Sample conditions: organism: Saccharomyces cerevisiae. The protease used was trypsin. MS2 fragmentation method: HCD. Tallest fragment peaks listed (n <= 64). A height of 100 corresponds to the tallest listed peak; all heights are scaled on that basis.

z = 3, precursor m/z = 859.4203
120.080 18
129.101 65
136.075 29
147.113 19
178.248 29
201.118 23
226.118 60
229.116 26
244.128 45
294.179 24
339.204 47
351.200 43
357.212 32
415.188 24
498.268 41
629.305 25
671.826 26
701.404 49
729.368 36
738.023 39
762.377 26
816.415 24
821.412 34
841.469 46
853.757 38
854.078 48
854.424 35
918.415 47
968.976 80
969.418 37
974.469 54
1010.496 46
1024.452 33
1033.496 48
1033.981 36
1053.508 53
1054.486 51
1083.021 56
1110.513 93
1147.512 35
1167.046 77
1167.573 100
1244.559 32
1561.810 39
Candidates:
- DKLNSAIVYDRDFQYSYFGFK: 90%
Molecular formula: C121H170N28O35
Theoretical neutral mass: 2575.2383 Da
Error: +0.3 ppm
Matched intensity: 42%
Measured neutral mass: 2575.239 Da
Residues whose order the peaks leave open: D1-K2, S5-A6, I7-V8, Y9-Y17
Ions assigned: 120.080 = Imm-F, 129.101 = y1-H2O, 136.075 = Imm-Y, 147.113 = y1, 226.118 = b2-H2O, 244.128 = b2, 294.179 = y2, 339.204 = b3-H2O, 351.200 = y3, 357.212 = b3, 498.268 = y4, 841.469 = b8, 853.757 = prec-NH3+++, 974.469 = y15++, 1053.508 = y17++, 1110.513 = y18++, 1167.046 = y19++